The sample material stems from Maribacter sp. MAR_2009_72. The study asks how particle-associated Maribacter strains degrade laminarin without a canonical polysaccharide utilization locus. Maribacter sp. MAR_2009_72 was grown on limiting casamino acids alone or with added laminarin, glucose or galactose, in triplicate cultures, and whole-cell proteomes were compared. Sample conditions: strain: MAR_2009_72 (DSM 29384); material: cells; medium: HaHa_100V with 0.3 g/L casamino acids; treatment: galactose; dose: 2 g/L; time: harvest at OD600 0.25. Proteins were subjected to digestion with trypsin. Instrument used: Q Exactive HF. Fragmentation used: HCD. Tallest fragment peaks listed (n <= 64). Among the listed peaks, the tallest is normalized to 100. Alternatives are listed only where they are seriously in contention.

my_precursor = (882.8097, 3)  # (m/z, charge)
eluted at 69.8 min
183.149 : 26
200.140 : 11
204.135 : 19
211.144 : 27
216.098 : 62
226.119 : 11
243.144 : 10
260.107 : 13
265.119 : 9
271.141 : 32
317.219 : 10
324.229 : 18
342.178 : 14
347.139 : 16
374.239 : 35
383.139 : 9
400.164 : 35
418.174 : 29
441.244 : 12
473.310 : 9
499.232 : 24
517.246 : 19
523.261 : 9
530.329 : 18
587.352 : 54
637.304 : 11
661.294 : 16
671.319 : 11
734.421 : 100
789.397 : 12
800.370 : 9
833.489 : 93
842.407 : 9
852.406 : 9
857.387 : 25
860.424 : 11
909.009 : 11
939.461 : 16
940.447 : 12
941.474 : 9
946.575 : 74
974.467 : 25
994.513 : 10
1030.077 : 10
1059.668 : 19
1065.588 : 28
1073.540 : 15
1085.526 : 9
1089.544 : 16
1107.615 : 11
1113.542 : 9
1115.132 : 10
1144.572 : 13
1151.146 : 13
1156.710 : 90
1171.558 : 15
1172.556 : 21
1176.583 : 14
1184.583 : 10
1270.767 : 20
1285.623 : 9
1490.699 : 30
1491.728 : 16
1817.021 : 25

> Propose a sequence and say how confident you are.
  SAGMAVANKPGGTSFNPLLVFGGVGLGK (confidence 99%)

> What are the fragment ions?
204.14 -> y2 | 317.22 -> y3 | 374.24 -> y4 | 473.31 -> y5 | 530.33 -> y6 | 587.35 -> y7 | 734.42 -> y8 | 833.49 -> y9 | 946.58 -> y10 | 1059.67 -> y11 | 1156.71 -> y12 | 1270.77 -> y13 | 1817.02 -> y19 | 909.01 -> y19 2+ | 1030.08 -> y21 2+ | 1065.59 -> y22 2+ | 1115.13 -> y23 2+ | 216.10 -> b3 | 347.14 -> b4 | 418.17 -> b5 | 517.25 -> b6 | 1490.70 -> b16 | 400.16 -> b5-H2O | 499.23 -> b6-H2O | 842.41 -> b18-NH3 2+ | 183.15 -> int. PL-CO | 211.14 -> int. PL | 243.14 -> int. NK | 260.11 -> int. AGM | 271.14 -> int. GGVG | 324.23 -> int. PLL

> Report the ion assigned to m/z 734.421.
m/z 734.421 is identified as y8, representing the last 8 residues (FGGVGLGK), charge 1+.

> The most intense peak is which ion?
m/z 734.421 is due to y8, that is, the last 8 residues (FGGVGLGK), charge 1+.

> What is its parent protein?
Chromosomal replication initiator protein DnaA (dnaA, A0ABY0U9F9, Maribacter dokdonensis), residues 159 to 186; it is shared, with other genes numbering 1.